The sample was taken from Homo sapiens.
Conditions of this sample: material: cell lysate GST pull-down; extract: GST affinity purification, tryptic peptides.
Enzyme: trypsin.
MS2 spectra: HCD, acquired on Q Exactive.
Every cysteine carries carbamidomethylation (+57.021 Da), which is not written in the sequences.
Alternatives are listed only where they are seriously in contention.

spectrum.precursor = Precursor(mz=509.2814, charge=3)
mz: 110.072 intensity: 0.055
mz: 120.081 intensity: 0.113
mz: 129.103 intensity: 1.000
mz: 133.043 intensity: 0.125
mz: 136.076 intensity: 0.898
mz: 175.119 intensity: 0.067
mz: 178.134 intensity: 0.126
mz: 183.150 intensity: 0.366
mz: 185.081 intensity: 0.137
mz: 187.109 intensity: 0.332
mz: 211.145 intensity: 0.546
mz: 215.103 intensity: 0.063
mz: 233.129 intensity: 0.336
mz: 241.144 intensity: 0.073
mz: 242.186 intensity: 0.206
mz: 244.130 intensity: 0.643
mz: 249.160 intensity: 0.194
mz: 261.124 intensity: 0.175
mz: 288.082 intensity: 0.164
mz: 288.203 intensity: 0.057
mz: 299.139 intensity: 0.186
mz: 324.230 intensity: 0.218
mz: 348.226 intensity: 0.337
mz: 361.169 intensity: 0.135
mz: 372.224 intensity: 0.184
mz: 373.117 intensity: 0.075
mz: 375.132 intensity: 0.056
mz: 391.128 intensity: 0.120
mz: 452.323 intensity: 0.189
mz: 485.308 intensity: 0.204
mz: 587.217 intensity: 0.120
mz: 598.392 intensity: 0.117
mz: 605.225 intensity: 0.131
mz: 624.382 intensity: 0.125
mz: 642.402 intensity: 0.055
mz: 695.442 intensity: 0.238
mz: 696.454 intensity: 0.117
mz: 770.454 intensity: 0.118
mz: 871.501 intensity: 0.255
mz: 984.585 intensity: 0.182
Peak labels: 244.130 -> y2 +PQ; 372.224 -> y3 +K; 485.308 -> y4 +I; 598.392 -> y5 +L; 695.442 -> y6 +P; 348.226 -> y6++; 215.103 -> b2 +DV; 375.132 -> b3 +C; 605.225 -> b5 +TE; 587.217 -> b5-H2O; 187.109 -> a2; 324.230 -> internal LLP; 373.117 -> internal CTE-H2O; 391.128 -> internal CTE; 452.323 -> internal PLIK; 133.043 -> immonium C(cam)
Potential peptides: {"DVCTELLPLIKPQ": "99%"}
Mods: only the fixed ones; Precursor mass error: +0.1 ppm; Explained intensity: 36%; Cleavages seen: 8 of 12; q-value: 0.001; Species: Homo sapiens; Peptide ends: one end was not made by the enzyme; Order not fixed by the main ion series: D1-V2, T4-E5, P12-Q13